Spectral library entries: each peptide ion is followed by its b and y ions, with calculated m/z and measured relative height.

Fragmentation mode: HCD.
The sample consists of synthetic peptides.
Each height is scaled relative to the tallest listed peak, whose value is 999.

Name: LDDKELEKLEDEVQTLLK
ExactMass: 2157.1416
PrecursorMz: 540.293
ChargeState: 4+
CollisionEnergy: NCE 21
data:
  147.113: 50  # y1
  229.118: 30  # b2
  237.668: 20  # y4++
  260.197: 40  # y2
  301.697: 90  # y5++
  351.231: 60  # y6++
  373.281: 40  # y3
  443.558: 20  # b11+++
  474.329: 270  # y4
  486.572: 170  # b12+++
  519.595: 70  # b13+++
  562.281: 40  # b14+++
  595.963: 20  # b15+++
  601.283: 10  # b5
  602.387: 529  # y5
  607.319: 20  # b10++
  644.018: 50  # y16+++
  664.833: 80  # b11++
  682.360: 120  # y17+++
  701.456: 60  # y6
  714.367: 30  # b6
  729.354: 999  # b12++
  778.888: 200  # b13++
  842.917: 30  # b14++
  843.409: 60  # b7
  893.441: 10  # b15++
  949.983: 10  # b16++

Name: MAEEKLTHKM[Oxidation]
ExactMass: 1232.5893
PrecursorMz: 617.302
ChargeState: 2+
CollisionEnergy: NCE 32
data:
  166.053: 869  # y1
  203.085: 779  # b2
  294.148: 859  # y2
  332.127: 719  # b3
  431.207: 470  # y3
  516.263: 410  # y8++
  532.255: 430  # y4
  534.779: 999  # b9++
  551.782: 939  # y9++
  645.339: 579  # y5
  702.349: 290  # b6
  773.434: 340  # y6
  902.476: 370  # y7
  940.456: 480  # b8
  1031.519: 539  # y8
  1068.551: 270  # b9

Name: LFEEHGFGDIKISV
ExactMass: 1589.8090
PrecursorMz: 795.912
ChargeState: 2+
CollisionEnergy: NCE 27
data:
  118.086: 30  # y1
  205.118: 230  # y2
  261.160: 160  # b2
  318.202: 170  # y3
  390.202: 60  # b3
  446.297: 160  # y4
  519.245: 60  # b4
  536.793: 90  # y10++
  559.381: 250  # y5
  601.314: 40  # y11++
  637.314: 280  # b11++
  656.304: 210  # b5
  665.836: 110  # y12++
  693.856: 999  # b12++
  713.325: 50  # b6
  737.372: 300  # b13++
  739.370: 90  # y13++
  860.394: 120  # b7
  935.520: 160  # y9
  1032.442: 490  # b9
  1072.579: 110  # y10
  1145.526: 719  # b10
  1201.621: 30  # y11
  1273.621: 200  # b11
  1330.664: 40  # y12

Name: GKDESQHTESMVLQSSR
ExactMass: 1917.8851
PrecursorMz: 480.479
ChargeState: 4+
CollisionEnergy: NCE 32
data:
  175.095: 10  # y3++
  175.119: 140  # y1
  186.124: 80  # b2
  239.124: 30  # y4++
  262.151: 100  # y2
  295.666: 60  # y5++
  301.151: 40  # b3
  349.183: 669  # y3
  367.160: 30  # b10+++
  391.675: 10  # b7++
  430.193: 20  # b4
  442.199: 80  # b8++
  477.242: 999  # y4
  506.720: 100  # b9++
  517.225: 10  # b5
  550.236: 549  # b10++
  590.326: 410  # y5
  615.756: 350  # b11++
  645.284: 20  # b6
  665.291: 190  # b12++
  689.394: 40  # y6
  782.343: 40  # b7
  883.390: 10  # b8
  1012.433: 20  # b9
  1099.465: 40  # b10
  1230.505: 50  # b11